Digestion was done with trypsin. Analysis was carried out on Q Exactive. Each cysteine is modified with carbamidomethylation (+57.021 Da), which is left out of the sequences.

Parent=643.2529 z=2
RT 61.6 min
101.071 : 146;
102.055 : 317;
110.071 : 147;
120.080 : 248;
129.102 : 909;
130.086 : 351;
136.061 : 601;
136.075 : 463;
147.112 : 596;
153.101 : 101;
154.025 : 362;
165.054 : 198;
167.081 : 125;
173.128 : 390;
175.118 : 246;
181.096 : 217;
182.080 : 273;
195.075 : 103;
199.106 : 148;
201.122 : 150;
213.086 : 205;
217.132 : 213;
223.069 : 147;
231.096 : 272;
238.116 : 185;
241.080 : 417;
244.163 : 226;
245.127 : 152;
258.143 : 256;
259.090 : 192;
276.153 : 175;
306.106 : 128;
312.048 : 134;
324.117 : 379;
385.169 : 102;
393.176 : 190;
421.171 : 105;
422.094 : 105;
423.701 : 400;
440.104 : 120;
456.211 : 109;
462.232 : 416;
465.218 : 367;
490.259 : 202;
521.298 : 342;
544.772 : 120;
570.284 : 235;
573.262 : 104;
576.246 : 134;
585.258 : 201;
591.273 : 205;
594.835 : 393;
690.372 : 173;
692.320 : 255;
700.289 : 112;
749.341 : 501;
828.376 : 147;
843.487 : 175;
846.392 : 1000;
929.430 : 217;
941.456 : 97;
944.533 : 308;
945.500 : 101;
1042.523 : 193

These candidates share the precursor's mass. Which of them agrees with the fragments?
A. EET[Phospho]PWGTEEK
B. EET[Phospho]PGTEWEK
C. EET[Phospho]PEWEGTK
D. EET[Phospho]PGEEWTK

Answer: B

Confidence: near certain
Peaks accounted for: 102.055 a1, 129.102 y1-H2O, 130.086 y1-NH3, 147.112 y1, 231.096 a2, 241.080 b2-H2O, 258.143 y2-H2O, 259.090 b2, 276.153 y2, 385.169 internal PGTE, 422.094 b3-H2O, 423.701 y7²⁺, 440.104 b3, 462.232 y3, 465.218 y8-H3PO4²⁺, 573.262 y4-H2O, 591.273 y4, 692.320 y5, 700.289 internal PGTEWE, 749.341 y6, 828.376 y7-H2O, 846.392 y7, 929.430 y8-H3PO4